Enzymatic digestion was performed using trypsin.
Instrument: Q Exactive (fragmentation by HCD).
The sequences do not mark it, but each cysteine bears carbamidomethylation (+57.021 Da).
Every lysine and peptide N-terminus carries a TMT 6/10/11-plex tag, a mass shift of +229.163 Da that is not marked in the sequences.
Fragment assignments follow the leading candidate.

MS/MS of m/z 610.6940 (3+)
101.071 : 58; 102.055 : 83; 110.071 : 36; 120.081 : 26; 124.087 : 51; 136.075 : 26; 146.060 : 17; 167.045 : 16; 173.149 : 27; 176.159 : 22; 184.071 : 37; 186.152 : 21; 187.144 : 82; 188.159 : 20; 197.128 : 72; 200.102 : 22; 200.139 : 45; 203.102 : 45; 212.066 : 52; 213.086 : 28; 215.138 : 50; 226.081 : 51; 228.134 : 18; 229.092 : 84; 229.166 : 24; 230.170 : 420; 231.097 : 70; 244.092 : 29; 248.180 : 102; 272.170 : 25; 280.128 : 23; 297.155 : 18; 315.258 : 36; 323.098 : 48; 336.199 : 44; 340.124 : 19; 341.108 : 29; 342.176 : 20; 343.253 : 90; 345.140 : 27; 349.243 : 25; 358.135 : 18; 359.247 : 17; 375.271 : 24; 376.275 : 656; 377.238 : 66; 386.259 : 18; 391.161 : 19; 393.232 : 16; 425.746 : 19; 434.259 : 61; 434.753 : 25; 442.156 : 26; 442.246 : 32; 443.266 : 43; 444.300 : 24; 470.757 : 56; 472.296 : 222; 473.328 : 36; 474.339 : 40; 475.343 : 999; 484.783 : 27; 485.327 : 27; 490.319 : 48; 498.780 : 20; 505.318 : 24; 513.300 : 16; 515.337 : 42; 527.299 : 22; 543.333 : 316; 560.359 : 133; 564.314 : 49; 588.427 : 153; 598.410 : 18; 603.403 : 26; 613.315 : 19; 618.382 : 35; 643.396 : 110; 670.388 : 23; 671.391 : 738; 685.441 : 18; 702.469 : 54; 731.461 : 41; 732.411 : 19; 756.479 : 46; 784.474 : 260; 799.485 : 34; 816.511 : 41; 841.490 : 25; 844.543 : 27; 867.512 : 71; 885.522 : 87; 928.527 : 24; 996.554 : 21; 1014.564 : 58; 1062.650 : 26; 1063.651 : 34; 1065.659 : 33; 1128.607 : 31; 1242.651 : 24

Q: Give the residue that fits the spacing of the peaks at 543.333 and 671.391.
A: The gap equals 128.058 and corresponds to glutamine (Q), which has a residue mass of 128.059.

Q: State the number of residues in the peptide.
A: 12 residues.

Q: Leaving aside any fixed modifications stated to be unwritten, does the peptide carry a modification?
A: Negative.

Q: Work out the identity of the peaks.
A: y1 +K = 376.275, y2 +V = 475.343, y3 +I = 588.427, y4 +N = 702.469, y5 +N = 816.511, b1 +L = 343.253, b2 +E = 472.296, b3 +A = 543.333, b4 +Q = 671.391, b5 +L = 784.474, b6 +T = 885.522, b7 +E = 1014.564, b8 +N = 1128.607, b9 +N = 1242.651, y1-NH3 = 359.247, y4-NH3 = 685.441, y5-NH3 = 799.485, y6-NH3 = 928.527, b6-H2O = 867.512, b7-H2O = 996.554, a1 = 315.258, a2 = 444.300, a3 = 515.337, a4 = 643.396, a5 = 756.479, internal LT-CO = 187.144, internal LT-H2O = 197.128, internal AQ = 200.102, internal NI-CO = 200.139, internal TE-CO = 203.102, internal TE-H2O = 213.086, internal LT = 215.138, internal EN-H2O = 226.081, internal NI = 228.134, internal NN = 229.092, internal TE = 231.097, internal EN = 244.092, internal ENN-H2O = 340.124, internal NNI = 342.176, internal TEN = 345.140, internal ENN = 358.135, immonium Q = 101.071, immonium E = 102.055, tag ion = 230.170

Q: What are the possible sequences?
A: LEAQLTENNIVK 99%

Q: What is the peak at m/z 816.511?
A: Identity of m/z 816.511: y5 - the last 5 residues (NNIVK), charge 1+.

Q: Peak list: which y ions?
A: y1, y2, y3, y4 and y5.

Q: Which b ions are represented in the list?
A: b1, b2, b3, b4, b5, b6, b7, b8 and b9.

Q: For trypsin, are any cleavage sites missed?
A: There are none.